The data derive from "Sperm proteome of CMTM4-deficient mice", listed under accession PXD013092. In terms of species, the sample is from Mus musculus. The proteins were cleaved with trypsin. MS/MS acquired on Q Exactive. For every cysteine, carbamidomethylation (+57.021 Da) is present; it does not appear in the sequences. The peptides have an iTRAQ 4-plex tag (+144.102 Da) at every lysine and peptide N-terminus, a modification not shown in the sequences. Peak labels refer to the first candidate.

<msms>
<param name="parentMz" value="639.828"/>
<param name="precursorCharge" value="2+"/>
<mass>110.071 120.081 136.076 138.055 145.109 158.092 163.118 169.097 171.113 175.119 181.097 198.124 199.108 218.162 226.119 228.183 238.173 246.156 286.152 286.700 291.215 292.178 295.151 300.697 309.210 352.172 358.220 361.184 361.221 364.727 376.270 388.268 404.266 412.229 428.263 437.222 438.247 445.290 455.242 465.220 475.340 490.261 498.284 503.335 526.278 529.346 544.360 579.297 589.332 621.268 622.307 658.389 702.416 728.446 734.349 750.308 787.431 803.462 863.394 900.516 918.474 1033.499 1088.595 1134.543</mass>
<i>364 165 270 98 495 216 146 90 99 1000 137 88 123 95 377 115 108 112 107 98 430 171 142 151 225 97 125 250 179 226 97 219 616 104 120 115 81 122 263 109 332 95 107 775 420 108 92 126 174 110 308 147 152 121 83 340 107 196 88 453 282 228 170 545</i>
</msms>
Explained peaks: 175.119 [y(1)+ +R], 529.346 [y(4)+ +IIQ], 658.389 [y(5)+ +E], 787.431 [y(6)+ +E], 918.474 [y(7)+ +M], 1033.499 [y(8)+ +D], 246.156 [b(1)+ +T], 361.184 [b(2)+ +D], 621.268 [b(4)+ +ME], 750.308 [b(5)+ +E], 863.394 [b(6)+ +I], 158.092 [y(1)-NH3+], 286.152 [y(2)-NH3+], 218.162 [a(1)+], 145.109 [whole tag]
Proposed peptide: TDMEEIIQR
Posterior probability: 99%
Runners-up: nothing close
Modifications: only the fixed ones | Cleavages seen: 7 of 8 | Source protein: Polyadenylate-binding protein-interacting protein 1 (Paip1, Q8VE62) | Residues: 261-269 | Measured neutral mass: 1277.641 Da